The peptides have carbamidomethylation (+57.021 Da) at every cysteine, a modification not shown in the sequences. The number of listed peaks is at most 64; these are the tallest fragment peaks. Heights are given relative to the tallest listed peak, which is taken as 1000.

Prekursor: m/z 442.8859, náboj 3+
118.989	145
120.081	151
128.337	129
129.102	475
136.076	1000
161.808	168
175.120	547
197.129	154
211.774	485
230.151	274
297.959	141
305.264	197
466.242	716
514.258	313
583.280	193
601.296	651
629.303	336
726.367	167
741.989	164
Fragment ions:
- 136.076: Y immonium
- 175.120: y1
- 466.242: y3
- 514.258: b4
- 583.280: b5-H2O
- 601.296: b5
- 629.303: y4
- 726.367: y5
Top candidate: LREDSPYYQR
Assignment confidence: confident, 99%
Formula: C58H87N17O19
Precursor error: -0.4 ppm
Explained intensity: 61%
Observed mass: 1325.636 Da
Order not fixed by the main ion series: L1-D4, Y8-Q9

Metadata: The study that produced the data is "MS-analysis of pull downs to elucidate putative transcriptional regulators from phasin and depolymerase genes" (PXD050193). The biological material was derived from Cupriavidus necator H16. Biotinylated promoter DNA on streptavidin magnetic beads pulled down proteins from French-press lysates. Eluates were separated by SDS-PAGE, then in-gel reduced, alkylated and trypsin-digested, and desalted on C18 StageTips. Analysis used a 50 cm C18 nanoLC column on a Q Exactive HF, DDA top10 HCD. The sample: strain: Re2058/pCB113 (derived from H16); material: promoter pull-down eluate from crude protein extract; medium: mineral salts medium with canola oil and urea; treatment: promoter DNA pull-down. Digestion enzyme: trypsin. Spectra from Q Exactive HF. Fragments with a clear isotope pattern were recalculated as singly charged ions.